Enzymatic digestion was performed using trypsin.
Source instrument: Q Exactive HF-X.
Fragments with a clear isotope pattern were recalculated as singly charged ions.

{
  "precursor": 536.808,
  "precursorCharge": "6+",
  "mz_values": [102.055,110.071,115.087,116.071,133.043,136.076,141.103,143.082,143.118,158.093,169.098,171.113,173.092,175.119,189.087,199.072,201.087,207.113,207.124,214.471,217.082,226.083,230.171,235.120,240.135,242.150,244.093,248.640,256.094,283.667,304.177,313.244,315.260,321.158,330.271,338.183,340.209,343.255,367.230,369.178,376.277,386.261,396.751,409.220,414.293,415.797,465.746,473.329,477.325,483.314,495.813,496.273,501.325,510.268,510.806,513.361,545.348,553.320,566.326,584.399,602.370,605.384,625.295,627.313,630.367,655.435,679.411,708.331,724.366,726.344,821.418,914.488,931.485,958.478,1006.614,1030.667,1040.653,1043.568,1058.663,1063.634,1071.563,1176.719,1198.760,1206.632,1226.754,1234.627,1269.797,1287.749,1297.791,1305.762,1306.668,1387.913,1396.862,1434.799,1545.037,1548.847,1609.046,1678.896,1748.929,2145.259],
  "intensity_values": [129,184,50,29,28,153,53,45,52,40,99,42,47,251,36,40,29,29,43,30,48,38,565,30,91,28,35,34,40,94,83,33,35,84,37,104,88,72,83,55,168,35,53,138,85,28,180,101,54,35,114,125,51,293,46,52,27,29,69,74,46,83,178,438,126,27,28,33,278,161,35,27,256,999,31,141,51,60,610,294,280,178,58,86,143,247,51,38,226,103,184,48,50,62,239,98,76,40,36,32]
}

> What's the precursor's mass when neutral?
A neutral mass of 3214.804 Da follows from (m/z − 1.00728) × 6.

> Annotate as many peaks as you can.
{"Imm-E": 102.055, "Imm-H": 110.071, "y1-NH3": 158.093, "y1": 175.119, "whole tag": 230.171, "int PAA": 240.135, "int AAV": 242.150, "a1": 315.260, "int SHI": 338.183, "b1": 343.255, "b2": 414.293, "a3": 473.329, "b3-H2O": 483.314, "b3": 501.325, "a4": 602.370, "b4": 630.367, "y6": 1006.614, "a6": 1030.667, "b6-H2O": 1040.653, "b6": 1058.663, "y7": 1063.634, "y8": 1176.719, "a8": 1198.760, "b8": 1226.754, "a9": 1269.797, "y9-H2O": 1287.749, "b9": 1297.791, "y9": 1305.762, "b10": 1396.862, "y10": 1434.799, "y11": 1548.847, "y13": 1748.929}

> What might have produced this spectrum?
(tmt)-LASEAK(tmt)PAAVAAENEEIGSHIK(tmt)HR
Posterior probability: 0.99

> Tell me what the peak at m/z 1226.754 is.
Ion b8 is the peak at m/z 1226.754: the first 8 residues (LASEAKPA), charge 1+.

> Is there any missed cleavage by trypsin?
Missed cleavages: 1; C-terminal to K22.